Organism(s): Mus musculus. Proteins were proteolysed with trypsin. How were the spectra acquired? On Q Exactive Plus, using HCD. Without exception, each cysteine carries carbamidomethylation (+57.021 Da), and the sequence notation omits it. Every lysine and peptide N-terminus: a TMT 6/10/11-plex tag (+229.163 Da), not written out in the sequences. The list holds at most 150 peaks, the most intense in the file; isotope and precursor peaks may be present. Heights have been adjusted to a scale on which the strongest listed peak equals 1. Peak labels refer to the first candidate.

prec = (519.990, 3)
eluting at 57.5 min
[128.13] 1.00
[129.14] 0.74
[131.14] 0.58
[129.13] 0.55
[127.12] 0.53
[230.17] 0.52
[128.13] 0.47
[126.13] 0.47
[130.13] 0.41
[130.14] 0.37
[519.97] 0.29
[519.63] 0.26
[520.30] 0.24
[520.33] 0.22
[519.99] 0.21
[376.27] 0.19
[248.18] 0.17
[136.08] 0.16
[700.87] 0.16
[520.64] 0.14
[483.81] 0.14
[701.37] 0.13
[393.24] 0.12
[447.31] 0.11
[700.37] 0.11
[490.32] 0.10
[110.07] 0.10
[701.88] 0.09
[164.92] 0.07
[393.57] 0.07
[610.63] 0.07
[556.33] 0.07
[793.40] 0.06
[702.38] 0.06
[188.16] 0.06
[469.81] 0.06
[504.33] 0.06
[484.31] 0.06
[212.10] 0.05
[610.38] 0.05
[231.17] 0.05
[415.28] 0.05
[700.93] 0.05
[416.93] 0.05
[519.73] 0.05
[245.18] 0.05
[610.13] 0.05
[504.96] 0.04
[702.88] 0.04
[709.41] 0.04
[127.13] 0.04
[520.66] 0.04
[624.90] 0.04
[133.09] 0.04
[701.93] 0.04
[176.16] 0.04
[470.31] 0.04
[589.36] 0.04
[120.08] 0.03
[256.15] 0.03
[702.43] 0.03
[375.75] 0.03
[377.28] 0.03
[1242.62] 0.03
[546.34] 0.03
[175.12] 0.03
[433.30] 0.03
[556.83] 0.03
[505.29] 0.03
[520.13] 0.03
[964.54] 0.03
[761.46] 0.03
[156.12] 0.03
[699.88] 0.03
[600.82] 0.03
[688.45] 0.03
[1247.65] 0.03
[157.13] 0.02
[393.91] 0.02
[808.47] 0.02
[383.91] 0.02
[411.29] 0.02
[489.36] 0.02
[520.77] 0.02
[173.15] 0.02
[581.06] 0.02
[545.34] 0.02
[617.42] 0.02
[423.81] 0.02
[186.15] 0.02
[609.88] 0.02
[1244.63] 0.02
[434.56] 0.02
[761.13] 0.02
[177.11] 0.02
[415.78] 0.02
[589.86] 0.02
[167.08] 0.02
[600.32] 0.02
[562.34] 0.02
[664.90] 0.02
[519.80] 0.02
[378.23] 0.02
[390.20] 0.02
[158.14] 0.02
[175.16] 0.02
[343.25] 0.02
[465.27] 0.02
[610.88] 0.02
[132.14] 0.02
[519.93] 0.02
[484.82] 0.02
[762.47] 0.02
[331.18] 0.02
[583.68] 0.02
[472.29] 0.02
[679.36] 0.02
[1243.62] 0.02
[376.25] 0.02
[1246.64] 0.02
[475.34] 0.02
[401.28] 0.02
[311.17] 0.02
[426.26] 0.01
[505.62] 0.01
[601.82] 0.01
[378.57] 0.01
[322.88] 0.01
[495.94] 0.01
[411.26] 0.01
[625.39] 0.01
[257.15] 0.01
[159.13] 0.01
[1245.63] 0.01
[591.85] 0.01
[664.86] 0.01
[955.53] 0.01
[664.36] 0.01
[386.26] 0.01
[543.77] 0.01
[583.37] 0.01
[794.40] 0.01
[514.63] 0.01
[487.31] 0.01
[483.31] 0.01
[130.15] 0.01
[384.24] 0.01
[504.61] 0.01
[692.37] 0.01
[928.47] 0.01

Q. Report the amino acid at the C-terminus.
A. Lysine [K].

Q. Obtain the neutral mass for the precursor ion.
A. 1556.948 Da. Working: subtract the proton mass 1.00728 from the m/z, then multiply by 3.

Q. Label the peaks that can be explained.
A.
y1: 376.27
y2: 447.31
y3: 562.34
y4: 709.41
y5: 808.47
y6(2+): 583.37
b2(2+): 375.75
b5(2+): 556.33
b6(2+): 591.85
p(3+): 519.99
immonium F: 120.08
immonium Y: 136.08
cleaved tag: 230.17
reporter: 126.13
reporter: 127.12
reporter: 127.13
reporter: 128.13
reporter: 128.13
reporter: 129.13
reporter: 129.14
reporter: 130.13
reporter: 130.14
reporter: 130.15
reporter: 131.14
reporter M+1: 132.14
cleaved tag M+1: 231.17
b2(2+) M+1: 376.25
y1 M+1: 377.28
p(3+) M+1: 520.33
p(3+) M+2: 520.66
b5(2+) M+1: 556.83

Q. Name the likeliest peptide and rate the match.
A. YKVFDAK, probability 99%